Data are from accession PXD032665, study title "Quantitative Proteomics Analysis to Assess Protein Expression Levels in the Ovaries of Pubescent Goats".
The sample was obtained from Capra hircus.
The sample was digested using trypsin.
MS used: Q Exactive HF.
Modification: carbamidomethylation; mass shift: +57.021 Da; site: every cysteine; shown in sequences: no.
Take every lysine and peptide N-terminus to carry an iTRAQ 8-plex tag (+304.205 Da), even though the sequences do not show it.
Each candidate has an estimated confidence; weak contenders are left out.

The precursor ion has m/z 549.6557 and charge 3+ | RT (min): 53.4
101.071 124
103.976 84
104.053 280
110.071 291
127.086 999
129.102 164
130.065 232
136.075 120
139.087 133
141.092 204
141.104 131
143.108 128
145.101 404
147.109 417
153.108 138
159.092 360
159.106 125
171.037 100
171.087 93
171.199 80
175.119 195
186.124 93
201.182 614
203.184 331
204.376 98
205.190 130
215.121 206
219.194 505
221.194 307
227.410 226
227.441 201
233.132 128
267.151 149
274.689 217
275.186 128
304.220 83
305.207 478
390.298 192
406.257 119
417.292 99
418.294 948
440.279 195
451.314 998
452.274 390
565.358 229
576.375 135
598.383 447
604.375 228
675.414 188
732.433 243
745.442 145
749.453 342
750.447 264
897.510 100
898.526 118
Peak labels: 451.31 y1 | 274.69 y2++ | 452.27 b1 | 565.36 b2 | 750.45 b4 | 897.51 b5 | 675.41 b3-H2O | 732.43 b4-H2O | 101.07 imm(Q) | 104.05 imm(M)
Ranked matches:
1. FLQGFMAPK | 0.98
Modified residues: only the fixed ones | Chemical formula: C64[13C]14H123N17[15N]2O17S | Error: -1.4 ppm | Observed mass: 1645.945 Da